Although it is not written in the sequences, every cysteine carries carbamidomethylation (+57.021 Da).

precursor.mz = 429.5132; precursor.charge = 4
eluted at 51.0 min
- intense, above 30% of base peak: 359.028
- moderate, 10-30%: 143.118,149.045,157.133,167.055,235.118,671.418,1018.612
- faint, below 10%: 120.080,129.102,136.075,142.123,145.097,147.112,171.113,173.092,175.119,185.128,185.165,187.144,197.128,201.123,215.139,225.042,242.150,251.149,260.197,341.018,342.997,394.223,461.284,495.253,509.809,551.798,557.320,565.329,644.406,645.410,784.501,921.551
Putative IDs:
* AVLTAIQPHLPASLKR | 90%
Calculated monoisotopic mass: 1714.0254 Da
Precursor mass error: -1.0 ppm
Share of listed intensity explained: 27%
Precursor neutral mass: 1714.024 Da
Order not fixed by the main ion series: A1-V2, L3-Q7, P11-K15
What each peak is:
- a2, 143.118
- b2, 171.113
- y1, 175.119
- y8^2, 461.284
- y9^2, 509.809
- y10-17^2, 565.329
- y6, 671.418
- y7, 784.501
- y9, 1018.612

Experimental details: Protease for the digest: trypsin. Instrument: Q Exactive, HCD.